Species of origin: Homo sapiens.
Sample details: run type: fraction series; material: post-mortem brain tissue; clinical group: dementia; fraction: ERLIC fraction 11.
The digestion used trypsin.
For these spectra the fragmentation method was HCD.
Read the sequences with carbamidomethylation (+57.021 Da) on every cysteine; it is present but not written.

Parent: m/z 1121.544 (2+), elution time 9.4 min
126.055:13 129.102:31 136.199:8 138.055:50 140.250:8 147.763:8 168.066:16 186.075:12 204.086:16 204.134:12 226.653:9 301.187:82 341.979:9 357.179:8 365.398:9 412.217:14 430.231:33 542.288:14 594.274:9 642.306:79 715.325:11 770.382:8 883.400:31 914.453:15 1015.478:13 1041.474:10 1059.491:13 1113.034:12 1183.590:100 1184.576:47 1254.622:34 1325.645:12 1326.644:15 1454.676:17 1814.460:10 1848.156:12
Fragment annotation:
* 129.102 = y1-H2O
* 204.134 = y2
* 301.187 = y3
* 357.179 = b3
* 412.217 = y4-H2O
* 430.231 = y4
* 542.288 = int. PATGSK
* 642.306 = y6
* 914.453 = y9
* 1041.474 = b11-H2O
* 1059.491 = b11
* 1113.034 = p-NH3^2
* 1183.590 = y12
* 1254.622 = y13
* 1325.645 = y14
* 1326.644 = y14 iso1
* 1454.676 = b16-H2O
Peptide call: [Acetyl]-KGEGTTTAEAAPATGSKPDEPGK (confidence 90%)
Elemental formula: C93H152N26O38
Bonds covered: 9 of 22
Source protein: Neuromodulin (GAP43, P17677)
Protein positions: 81-103
Observed mass: 2241.073 Da
Order not fixed by the main ion series: K1-E3, G4-E9, P12-T14, G15-K17, P18-D19, G22-K23